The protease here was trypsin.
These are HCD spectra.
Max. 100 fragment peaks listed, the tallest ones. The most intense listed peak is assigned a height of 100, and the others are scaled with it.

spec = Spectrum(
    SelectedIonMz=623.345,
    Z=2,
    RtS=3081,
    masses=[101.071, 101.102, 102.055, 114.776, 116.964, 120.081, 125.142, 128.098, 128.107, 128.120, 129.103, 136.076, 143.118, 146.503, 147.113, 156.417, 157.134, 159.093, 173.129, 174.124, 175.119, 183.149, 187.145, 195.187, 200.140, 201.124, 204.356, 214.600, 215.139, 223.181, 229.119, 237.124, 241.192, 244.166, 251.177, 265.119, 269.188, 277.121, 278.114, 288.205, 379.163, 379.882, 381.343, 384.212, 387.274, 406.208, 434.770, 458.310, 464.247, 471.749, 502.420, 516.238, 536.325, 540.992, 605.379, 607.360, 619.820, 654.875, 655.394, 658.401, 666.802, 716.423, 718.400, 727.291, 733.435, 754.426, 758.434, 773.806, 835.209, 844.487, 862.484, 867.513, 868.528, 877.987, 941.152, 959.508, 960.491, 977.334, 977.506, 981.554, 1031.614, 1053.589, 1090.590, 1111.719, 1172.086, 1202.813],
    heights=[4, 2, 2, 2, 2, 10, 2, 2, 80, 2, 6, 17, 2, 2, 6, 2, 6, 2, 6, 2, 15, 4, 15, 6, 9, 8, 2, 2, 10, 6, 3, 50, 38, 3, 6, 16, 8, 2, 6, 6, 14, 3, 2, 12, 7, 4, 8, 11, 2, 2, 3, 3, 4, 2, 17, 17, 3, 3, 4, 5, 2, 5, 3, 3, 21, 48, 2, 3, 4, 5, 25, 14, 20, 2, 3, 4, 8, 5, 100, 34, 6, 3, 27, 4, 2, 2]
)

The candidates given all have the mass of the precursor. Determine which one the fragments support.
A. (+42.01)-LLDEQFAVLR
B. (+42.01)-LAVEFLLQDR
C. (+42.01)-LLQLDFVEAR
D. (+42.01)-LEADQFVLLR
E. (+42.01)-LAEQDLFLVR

A.

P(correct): 99%
What each peak is: 977.506 y8 | 128.107 a1 | 241.192 a2 | 1090.590 y9 | 862.484 y7 | 733.435 y6 | 605.379 y5 | 175.119 y1 | 384.212 b3 | 458.310 y4 | 120.081 F immonium | 201.124 internal LD-CO | 269.188 b2 | 960.491 y8-NH3 | 387.274 y3 | 288.205 y2 | 251.177 b2-H2O | 716.423 y6-NH3 | 101.071 Q immonium | 959.508 y8-H2O | 229.119 internal LD | 102.055 E immonium